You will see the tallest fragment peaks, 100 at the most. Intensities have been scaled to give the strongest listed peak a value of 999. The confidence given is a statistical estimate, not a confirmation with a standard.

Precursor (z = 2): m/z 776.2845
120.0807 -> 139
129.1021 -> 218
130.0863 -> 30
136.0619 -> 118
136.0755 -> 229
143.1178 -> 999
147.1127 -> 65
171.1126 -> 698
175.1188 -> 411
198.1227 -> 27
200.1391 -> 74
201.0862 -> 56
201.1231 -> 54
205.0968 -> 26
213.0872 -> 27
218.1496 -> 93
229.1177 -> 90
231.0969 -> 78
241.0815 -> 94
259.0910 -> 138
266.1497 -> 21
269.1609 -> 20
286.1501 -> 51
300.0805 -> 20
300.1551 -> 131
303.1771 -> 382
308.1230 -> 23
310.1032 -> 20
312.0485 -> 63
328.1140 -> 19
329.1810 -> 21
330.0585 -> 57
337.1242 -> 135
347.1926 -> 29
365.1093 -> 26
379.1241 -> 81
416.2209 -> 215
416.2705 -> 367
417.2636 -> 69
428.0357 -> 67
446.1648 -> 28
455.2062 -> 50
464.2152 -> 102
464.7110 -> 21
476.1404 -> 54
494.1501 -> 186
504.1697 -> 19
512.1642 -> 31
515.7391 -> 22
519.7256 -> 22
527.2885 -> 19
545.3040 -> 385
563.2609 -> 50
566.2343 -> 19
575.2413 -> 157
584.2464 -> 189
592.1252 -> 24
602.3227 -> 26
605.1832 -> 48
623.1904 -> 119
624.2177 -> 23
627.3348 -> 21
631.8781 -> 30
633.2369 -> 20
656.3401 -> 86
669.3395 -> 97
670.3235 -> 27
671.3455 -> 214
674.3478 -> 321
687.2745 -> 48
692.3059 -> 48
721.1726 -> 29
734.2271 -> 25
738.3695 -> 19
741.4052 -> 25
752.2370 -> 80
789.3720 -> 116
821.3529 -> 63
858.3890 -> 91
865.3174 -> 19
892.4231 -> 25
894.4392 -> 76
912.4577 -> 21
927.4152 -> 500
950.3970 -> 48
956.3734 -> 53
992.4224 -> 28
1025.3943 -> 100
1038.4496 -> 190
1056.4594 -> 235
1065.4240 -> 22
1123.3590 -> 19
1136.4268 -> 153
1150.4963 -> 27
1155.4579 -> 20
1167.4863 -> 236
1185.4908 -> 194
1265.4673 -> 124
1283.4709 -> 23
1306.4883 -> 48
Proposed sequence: AVEES[Phospho]S[Phospho]DEELQR (prob. 99%)
Calculated monoisotopic mass: 1550.5539 Da | Mass error: +0.4 ppm | Share of listed intensity explained: 37% | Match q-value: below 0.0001
Matched peaks: a2 (143.1178) | b2 (171.1126) | y1 (175.1188) | y4 (545.3040) | y2 (303.1771) | y5 (674.3478) | b3 (300.1551) | y6 (789.3720) | y8-H3PO4 (1025.3943) | y7-H3PO4 (858.3890) | y5-H2O (656.3401) | y7 (956.3734) | y2-NH3 (286.1501) | y10-H3PO4 (1283.4709) | y4-H2O (527.2885) | y8 (1123.3590)

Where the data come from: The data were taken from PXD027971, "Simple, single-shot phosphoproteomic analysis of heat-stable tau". Species listed for the study: Macaca mulatta and Rattus norvegicus. Sample details: material: dorsolateral prefrontal cortex; time: 28.6 years of age; age group: aged; extract: heat-stable fraction, TiO2 phosphopeptide enrichment. Proteins were proteolysed with trypsin. Analysis was carried out on Q Exactive.